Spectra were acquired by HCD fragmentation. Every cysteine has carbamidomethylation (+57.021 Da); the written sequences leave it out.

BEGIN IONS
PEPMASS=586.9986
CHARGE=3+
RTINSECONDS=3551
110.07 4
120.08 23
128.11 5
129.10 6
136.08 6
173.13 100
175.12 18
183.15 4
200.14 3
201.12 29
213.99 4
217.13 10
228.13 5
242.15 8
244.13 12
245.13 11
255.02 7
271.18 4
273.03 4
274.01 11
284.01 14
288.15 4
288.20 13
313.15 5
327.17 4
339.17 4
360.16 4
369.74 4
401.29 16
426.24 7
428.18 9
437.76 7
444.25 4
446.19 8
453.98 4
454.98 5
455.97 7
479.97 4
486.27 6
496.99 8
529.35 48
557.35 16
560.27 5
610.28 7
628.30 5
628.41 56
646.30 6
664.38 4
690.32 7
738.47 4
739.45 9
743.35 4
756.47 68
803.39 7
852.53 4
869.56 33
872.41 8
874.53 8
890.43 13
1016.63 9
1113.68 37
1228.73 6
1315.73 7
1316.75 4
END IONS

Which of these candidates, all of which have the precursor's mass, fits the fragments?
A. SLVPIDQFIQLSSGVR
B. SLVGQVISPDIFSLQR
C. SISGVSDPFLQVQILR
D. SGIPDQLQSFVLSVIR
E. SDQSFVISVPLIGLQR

C
Tally of matched b and y ions: 2 for A, 2 for B, 15 for C, 2 for D and 1 for E.

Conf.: 0.99
Fragment assignments: 120.08 immonium F; 173.13 a2+; 175.12 y1+; 200.14 QV-CO internal; 201.12 b2+; 217.13 PF-CO internal; 228.13 QV internal; 242.15 LQ internal; 244.13 SGV internal; 245.13 PF internal; 271.18 y2-NH3+; 288.15 b3+; 288.20 y2+; 327.17 b4-H2O+; 360.16 DPF internal; 401.29 y3+; 426.24 b5-H2O+; 444.25 b5+; 486.27 PFLQ internal; 529.35 y4+; 557.35 y9++; 628.30 b7-H2O+; 628.41 y5+; 646.30 b7+; 739.45 y6-NH3+; 756.47 y6+; 852.53 y7-NH3+; 869.56 y7+; 872.41 b9-H2O+; 890.43 b9+; 1016.63 y8+; 1113.68 y9+